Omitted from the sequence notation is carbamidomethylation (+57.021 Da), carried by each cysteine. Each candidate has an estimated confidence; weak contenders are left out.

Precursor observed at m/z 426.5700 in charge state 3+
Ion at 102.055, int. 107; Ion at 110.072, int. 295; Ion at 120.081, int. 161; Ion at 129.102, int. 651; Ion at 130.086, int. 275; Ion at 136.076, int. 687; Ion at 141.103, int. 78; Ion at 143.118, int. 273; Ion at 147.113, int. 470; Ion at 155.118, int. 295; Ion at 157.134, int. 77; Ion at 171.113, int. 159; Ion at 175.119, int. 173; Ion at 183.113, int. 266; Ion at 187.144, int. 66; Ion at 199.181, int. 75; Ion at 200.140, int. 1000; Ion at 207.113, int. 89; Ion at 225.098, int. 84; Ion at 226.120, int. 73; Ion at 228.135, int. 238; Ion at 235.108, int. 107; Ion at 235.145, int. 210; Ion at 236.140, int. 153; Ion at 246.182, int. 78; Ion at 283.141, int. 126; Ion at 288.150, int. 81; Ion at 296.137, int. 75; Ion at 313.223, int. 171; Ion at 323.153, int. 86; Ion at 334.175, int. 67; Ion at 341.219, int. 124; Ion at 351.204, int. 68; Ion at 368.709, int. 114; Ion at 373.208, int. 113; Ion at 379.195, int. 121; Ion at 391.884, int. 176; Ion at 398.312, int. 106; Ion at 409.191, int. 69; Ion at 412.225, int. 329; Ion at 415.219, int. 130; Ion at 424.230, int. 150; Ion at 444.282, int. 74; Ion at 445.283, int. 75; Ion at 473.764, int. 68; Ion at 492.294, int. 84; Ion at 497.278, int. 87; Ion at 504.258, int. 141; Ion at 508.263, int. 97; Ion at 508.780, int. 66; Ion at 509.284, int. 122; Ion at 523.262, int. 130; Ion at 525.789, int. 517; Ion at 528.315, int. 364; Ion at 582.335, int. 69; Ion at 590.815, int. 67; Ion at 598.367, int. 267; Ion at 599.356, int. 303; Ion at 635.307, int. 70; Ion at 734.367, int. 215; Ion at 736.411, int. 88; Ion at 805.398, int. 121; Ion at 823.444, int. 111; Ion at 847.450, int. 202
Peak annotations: 147.113 is y1 +K | 246.182 is y2 +V | 528.315 is y5 +PNA | 599.356 is y6 +A | 736.411 is y7 +H | 368.709 is y7(2+) | 823.444 is y8 +S | 412.225 is y8(2+) | 497.278 is y10(2+) +GI | 525.789 is y11(2+) +G | 582.335 is y12(2+) +L | 228.135 is b2 +NL | 847.450 is b9 | 424.230 is b9(2+) | 129.102 is y1-H2O | 130.086 is y1-NH3 | 415.219 is b9-H2O(2+) | 200.140 is a2 | 143.118 is internal LG-CO | 171.113 is internal LG | 225.098 is internal SH | 283.141 is internal APN | 296.137 is internal SHA | 341.219 is internal LGGI | 110.072 is imm H
Suggested sequence: NLGGISHAPNAVK
Confidence: 99%
Modifications: none
Elemental formula: C55H92N18O17
Theoretical neutral mass: 1276.6888 Da
Precursor mass error: -0.5 ppm
Bonds covered: 10 of 12
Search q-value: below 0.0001
Measured neutral mass: 1276.688 Da

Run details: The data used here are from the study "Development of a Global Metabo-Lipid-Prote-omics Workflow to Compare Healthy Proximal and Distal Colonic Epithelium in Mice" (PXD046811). organism=Mus musculus. MTBE/MeOH/NH4Cl extraction; protein pellet lysed in urea, reduced, alkylated, trypsin digested, C18 desalted; nanoLC Q Exactive HF-X, DDA, positive mode. Sample conditions: genotype: wild type; health: healthy. Proteins were proteolysed with trypsin. These are HCD spectra acquired on Q Exactive HF-X.